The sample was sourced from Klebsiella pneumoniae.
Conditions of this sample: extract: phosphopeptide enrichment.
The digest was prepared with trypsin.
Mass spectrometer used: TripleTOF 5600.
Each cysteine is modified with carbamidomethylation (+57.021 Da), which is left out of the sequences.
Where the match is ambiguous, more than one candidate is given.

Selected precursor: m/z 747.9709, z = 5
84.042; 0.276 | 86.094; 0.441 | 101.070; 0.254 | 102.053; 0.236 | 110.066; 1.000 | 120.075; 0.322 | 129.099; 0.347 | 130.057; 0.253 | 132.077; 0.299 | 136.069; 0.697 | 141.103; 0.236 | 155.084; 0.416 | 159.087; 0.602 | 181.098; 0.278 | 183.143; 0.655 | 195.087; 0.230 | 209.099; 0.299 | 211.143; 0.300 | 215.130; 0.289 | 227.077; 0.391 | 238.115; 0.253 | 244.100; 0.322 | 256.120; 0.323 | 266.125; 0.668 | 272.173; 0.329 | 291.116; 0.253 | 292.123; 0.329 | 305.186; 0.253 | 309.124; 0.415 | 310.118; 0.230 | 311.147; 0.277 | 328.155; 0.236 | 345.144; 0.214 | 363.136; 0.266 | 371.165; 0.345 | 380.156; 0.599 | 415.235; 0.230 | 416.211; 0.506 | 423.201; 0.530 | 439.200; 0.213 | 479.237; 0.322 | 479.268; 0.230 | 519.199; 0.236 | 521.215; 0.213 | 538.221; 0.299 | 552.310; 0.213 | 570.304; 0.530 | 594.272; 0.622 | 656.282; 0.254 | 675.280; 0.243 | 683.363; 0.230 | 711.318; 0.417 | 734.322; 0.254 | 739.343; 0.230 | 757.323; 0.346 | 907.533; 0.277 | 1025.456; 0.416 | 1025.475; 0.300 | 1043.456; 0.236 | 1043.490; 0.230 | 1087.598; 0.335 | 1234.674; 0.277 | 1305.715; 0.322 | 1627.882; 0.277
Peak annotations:
- y3, 305.186
- y5, 570.304
- y9, 1087.598
- y10, 1234.674
- y11, 1305.715
- b5, 479.237
- b6, 594.272
- b7, 757.323
- b10, 1043.456
- y4-H2O, 415.235
- y4-NH3, 416.211
- b3-H2O, 291.116
- b4-NH3, 363.136
- b10-H2O, 1025.456
- int GHA, 266.125
- int HAVD, 423.201
- int FYQ, 439.200
- immonium L/I, 86.094
- immonium Q, 101.070
Call: NGHAVDYQTGPIIWGEPGTN[+0.9840]GQHAFYQLIHQGTK
Reliability: 60%
Other possibilities: NGHAVDYQTGPIIWGEPGTNGQHAFYQLIHQGTK as its M+1 isotope (25%)
Either deamidation, or the instrument picked a heavier isotope.